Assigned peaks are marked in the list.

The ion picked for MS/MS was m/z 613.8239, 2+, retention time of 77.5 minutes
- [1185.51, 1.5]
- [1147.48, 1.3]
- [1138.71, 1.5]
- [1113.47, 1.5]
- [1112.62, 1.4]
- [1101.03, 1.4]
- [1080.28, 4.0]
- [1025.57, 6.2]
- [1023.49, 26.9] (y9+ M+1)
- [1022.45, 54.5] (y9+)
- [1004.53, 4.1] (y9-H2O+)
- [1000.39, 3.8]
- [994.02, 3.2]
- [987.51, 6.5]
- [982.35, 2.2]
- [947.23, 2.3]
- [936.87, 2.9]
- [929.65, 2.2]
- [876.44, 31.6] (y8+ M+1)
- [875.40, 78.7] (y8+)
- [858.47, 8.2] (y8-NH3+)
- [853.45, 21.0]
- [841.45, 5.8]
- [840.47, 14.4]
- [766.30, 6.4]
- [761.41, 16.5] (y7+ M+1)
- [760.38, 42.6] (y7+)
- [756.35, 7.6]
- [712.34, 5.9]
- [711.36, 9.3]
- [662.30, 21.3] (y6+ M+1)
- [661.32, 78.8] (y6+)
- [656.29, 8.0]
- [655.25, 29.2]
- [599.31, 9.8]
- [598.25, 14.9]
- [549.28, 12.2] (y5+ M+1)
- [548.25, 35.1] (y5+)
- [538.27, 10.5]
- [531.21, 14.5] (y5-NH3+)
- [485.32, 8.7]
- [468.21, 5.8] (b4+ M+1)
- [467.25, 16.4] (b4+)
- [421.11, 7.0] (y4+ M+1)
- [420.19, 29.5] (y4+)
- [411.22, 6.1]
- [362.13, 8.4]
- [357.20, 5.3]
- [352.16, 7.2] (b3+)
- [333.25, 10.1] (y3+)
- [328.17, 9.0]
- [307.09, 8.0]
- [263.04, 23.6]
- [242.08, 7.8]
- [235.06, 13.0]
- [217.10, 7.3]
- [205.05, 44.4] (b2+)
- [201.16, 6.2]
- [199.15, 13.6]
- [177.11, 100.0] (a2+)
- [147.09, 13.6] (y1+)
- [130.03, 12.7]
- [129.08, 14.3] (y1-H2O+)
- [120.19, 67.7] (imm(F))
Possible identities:
  GFFDVLQSSVK - firm
PTMs: none
Theoretical neutral mass: 1225.6343 Da
Precursor error: -0.8 ppm
Bonds covered: 8 of 10
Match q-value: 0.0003
Measured neutral mass: 1225.633 Da
Stretches of unproven order: G1-F2, S9-V10

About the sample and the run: Proteins were digested with trypsin. Run on Orbitrap Fusion, fragmented with HCD. The fragment scans are low resolution (about ±0.5 m/z).